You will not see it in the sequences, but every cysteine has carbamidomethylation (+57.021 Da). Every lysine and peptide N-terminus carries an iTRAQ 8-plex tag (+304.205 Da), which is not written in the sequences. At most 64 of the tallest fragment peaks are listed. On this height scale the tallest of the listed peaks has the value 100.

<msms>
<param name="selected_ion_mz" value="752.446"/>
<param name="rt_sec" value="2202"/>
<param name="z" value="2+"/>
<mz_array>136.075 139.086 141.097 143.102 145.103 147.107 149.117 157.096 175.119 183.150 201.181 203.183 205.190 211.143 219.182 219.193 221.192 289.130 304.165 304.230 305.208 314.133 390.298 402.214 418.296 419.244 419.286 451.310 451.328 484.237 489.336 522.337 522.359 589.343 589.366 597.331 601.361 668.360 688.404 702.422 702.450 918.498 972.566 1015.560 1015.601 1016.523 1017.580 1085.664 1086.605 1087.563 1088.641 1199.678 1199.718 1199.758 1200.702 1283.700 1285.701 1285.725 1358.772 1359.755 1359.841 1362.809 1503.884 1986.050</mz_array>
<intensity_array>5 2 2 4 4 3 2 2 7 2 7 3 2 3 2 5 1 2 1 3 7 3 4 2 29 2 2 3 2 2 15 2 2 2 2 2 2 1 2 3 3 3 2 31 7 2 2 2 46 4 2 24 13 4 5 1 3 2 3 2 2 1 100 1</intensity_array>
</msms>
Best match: IAPSELGILMR, 0.99
Monoisotopic mass: 1502.8797 Da
Matched intensity: 61%
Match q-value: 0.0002
Stretches of unproven order: S4-E5, L9-M10
Fragment matches: 175.119 [y1]; 289.130 [y2-NH3]; 314.133 [internal PSE]; 390.298 [a1]; 402.214 [y3-NH3]; 418.296 [b1]; 419.244 [y3]; 484.237 [internal PSELG]; 489.336 [b2]; 589.343 [y5]; 702.422 [y6]; 918.498 [y8]; 972.566 [b7]; 1015.560 [y9]; 1085.664 [b8]; 1086.605 [y10]; 1503.884 [prec]

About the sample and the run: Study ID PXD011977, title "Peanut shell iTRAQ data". This one is from Arachis hypogaea. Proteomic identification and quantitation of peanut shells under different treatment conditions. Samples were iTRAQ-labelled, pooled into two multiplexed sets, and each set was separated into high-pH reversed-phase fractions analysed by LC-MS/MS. The sample: run type: fraction series; material: shell; extract: high-pH reversed-phase peptide fraction; itraq channels: mixed treatment conditions. Digestion enzyme: trypsin. Acquisition instrument: TripleTOF 5600.